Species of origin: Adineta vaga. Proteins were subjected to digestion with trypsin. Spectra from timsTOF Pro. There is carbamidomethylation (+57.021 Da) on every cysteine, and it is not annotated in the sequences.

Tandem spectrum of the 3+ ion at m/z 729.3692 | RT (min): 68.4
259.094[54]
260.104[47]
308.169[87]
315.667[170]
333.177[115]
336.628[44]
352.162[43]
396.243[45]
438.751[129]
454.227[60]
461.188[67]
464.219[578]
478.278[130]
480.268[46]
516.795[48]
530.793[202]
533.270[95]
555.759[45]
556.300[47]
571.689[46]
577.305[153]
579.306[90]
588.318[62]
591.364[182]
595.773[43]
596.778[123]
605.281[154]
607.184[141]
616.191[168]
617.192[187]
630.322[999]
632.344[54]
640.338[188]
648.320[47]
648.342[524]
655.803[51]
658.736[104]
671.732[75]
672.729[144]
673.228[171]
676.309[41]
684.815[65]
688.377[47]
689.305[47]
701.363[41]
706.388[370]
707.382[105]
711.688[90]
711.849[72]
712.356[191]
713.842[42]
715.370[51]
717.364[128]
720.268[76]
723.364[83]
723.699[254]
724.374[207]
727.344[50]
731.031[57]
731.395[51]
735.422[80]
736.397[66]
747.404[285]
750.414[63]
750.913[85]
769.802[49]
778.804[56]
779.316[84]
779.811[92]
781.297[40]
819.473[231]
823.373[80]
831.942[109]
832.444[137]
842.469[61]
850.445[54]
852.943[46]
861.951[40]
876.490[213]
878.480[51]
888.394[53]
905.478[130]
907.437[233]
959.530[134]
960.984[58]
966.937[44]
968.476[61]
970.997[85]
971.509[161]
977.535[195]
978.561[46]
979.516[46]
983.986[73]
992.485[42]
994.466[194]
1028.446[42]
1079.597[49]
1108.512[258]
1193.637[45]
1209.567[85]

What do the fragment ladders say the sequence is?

The neutral mass is 2185.086 Da for the 3+ precursor at m/z 729.3692.

The y ladder begins at 19.018 (water plus a proton) and is read from the C-terminus:
y 333.177: +314.159 = possibly K + W (order not shown)
y 464.219: +131.042 = M
y 577.305: +113.086 = L/I
y 648.342: +71.037 = A
y 747.404: +99.062 = V
y 907.437: +160.033 = C(+57.02)
y 994.466: +87.029 = S
y 1108.512: +114.046 = N
y 1209.567: +101.055 = T
Last y ion to whole peptide (MH+): 976.53 = an unassigned stretch

b series from the N-terminal end, starting value H+ (1.007):
b 308.169: +307.162 = an unassigned stretch
b 478.278: +170.109 = possibly A + V, or G + L/I (order not shown)
b 591.364: +113.086 = L/I
b 706.388: +115.024 = D
b 819.473: +113.085 = L/I
b 876.490: +57.017 = G
b 977.535: +101.045 = T

That gives {307.162}{170.109}LDLGTTNSCVALM{314.159}; these steps do not settle the rest. L is written for L/I.

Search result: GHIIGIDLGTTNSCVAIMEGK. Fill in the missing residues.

307.162 = GHI (calculated 307.164)
170.109 = IG (calculated 170.106)
314.159 = EGK (calculated 314.159)
Calculated mass 2185.087 Da; observed 2185.086 Da.

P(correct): 0.99
Interpreted peaks:
333.177 → y3
464.219 → y4
577.305 → y5
648.342 → y6
747.404 → y7
907.437 → y8
454.227 → y8^2
994.466 → y9
1108.512 → y10
1209.567 → y11
605.281 → y11^2
655.803 → y12^2
308.169 → b3
478.278 → b5
591.364 → b6
706.388 → b7
819.473 → b8
876.490 → b9
438.751 → b9^2
977.535 → b10
640.338 → b13^2
861.951 → b17^2
630.322 → y6-H2O
315.667 → y6-H2O^2
596.778 → y11-NH3^2
688.377 → b7-H2O
959.530 → b10-H2O
480.268 → b10-H2O^2
530.793 → b11-H2O^2
711.849 → b14-NH3^2
852.943 → b17-H2O^2
723.364 → parent-H2O^3
723.699 → parent-NH3^3
260.104 → int(CV)